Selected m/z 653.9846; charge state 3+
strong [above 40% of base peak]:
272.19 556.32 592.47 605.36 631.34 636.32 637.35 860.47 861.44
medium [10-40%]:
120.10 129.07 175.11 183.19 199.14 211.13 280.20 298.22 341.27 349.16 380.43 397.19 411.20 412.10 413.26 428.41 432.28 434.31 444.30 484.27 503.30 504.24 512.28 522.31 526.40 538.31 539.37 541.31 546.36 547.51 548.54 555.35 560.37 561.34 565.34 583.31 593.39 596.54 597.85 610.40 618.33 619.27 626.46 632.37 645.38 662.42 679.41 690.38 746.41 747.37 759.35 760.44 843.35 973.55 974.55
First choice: QASPLIS[Phospho]PLLNDQAC[Carbamidomethyl]PR
Probability correct: 0.60
Not ruled out: QAS[Phospho]PLISPLLNDQAC[Carbamidomethyl]PR (0.40)
Neutral mass: 1958.932 Da
Annotated peaks, assuming the first:
175.11,y1+
183.19,b2-NH3+
272.19,y2+
432.28,y3+
503.30,y4+
504.24,y4+ iso1
592.47,y10++
610.40,b6+
631.34,y5+
679.41,b7-H3PO4+
746.41,y6+
747.37,y6+ iso1
860.47,y7+
973.55,y8+

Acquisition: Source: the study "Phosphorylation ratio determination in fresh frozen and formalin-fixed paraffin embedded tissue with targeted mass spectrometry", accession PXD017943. organism=Homo sapiens. Sample conditions: material: formalin-fixed paraffin-embedded brain tissue; clinical group: glioblastoma multiforme. Source instrument: Orbitrap Fusion Lumos. Low-resolution MS/MS; allow 0.5 m/z on fragment masses.